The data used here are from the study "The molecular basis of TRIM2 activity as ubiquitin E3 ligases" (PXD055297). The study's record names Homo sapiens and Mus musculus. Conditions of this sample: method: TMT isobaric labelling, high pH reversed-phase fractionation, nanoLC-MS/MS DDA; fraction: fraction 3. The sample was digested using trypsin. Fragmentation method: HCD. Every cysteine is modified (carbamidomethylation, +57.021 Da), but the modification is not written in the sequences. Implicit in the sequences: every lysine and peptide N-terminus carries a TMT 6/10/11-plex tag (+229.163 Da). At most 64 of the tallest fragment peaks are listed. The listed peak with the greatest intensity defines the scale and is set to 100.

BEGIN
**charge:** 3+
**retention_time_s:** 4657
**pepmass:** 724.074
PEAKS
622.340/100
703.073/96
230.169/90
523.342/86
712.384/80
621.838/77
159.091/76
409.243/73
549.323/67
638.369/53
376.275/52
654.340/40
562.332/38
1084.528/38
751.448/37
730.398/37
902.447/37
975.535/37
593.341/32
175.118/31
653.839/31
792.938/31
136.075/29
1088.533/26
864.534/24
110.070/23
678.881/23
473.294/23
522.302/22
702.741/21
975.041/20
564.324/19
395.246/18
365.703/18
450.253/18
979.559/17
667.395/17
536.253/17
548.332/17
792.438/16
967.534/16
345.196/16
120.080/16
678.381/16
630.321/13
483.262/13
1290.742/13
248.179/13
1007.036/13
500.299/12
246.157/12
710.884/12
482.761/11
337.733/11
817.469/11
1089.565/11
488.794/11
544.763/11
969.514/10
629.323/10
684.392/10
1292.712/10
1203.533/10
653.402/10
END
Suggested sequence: DKDM[+15.9949]VQDLLDFK - almost certain, 99%
Calculated monoisotopic mass: 2169.1960 Da
Intensity explained: 31%
Bonds covered: 9 of 11
Measured neutral mass: 2169.200 Da
Residues whose order the peaks leave open: K2-D3, V5-Q6
Peak annotations: 376.28 [y1+]; 523.34 [y2+]; 638.37 [y3+]; 751.45 [y4+]; 864.53 [y5+]; 979.56 [y6+]; 345.20 [b1+]; 817.47 [b3+]; 409.24 [b3++]; 482.76 [b4++]; 653.84 [b7++]; 702.74 [precursor-CH4SO+++]; 120.08 [imm F]; 230.17 [whole tag]; 483.26 [b4++ M+1]; 654.34 [b7++ M+1]